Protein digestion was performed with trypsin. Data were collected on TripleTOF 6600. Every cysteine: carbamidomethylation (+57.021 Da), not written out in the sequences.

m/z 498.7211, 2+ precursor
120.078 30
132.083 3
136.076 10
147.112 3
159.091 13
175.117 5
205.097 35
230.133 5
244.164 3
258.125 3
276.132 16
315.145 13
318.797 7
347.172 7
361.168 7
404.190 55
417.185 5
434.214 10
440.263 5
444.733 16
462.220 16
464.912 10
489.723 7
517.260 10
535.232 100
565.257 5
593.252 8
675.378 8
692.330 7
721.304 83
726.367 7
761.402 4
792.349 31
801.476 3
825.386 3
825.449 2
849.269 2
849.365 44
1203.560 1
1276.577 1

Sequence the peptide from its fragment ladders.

Neutral mass 995.428 Da (precursor m/z 498.7211, 2+).

y series, C-terminal end first, starting from the mass of water plus a proton (19.018):
y1 175.117: +156.099 = R
y3 347.172: +172.055 = possibly D + G
y4 404.190: +57.018 = G
y5 535.232: +131.042 = M
y6 721.304: +186.072 = W
y7 792.349: +71.045 = A
y8 849.365: +57.016 = G
Interval from the last y ion to the full peptide (MH+): 147.07 = F

Take a proton (1.007) as the start and read the b series from the N-terminus:
b2 205.097: +204.090 = possibly F + G
b3 276.132: +71.035 = A
b4 462.220: +186.088 = W
b5 593.252: +131.032 = M

Sequence with mass gaps: FGAWMG[172.055 Da]R.

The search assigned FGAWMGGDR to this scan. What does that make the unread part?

172.055 = GD (calculated 172.048)
The peptide's calculated mass is 995.428 Da.

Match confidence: 99%
Labelled peaks: immonium F (120.078), immonium W (159.091), y1 (175.117), b2 (205.097), b3-H2O (258.125), b3 (276.132), internal GAW (315.145), y3 (347.172), y4 (404.190), b4 (462.220), precursor-H2O++ (489.723), y5 (535.232), a5 (565.257), b5 (593.252), y6 (721.304), y7 (792.349), y8 (849.365)